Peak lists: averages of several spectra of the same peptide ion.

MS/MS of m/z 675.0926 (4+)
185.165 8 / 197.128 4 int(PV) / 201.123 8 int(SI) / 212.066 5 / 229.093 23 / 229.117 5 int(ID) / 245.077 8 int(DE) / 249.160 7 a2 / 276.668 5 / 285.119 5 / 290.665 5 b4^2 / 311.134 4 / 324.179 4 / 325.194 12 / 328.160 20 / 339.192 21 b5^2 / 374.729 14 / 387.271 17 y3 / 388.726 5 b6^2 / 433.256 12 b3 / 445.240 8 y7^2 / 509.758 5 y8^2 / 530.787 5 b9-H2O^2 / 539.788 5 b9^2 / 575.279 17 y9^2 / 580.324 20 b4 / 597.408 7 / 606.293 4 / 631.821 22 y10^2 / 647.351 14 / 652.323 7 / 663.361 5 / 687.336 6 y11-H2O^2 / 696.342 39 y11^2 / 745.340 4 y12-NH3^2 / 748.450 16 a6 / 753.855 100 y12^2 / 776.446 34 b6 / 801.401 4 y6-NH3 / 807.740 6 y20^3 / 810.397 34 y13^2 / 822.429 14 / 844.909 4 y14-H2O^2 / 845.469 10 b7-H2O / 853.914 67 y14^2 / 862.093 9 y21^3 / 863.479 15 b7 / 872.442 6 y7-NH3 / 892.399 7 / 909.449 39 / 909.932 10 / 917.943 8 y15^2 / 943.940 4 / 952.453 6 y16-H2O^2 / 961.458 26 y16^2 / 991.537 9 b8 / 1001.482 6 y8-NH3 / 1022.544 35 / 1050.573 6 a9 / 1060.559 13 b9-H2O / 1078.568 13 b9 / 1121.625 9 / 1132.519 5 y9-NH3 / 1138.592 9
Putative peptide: IYRFPVSQSIDELMEAC[+57.0215]RDVIR - high
PTMs: carbamidomethylation on C17 | Intensity explained: 70% | Cleavages seen: 16 of 21 | Protein match: Branched-chain-amino-acid aminotransferase (ilvE, P0AB80)

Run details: Organism: Escherichia coli. Fragmentation technique: HCD.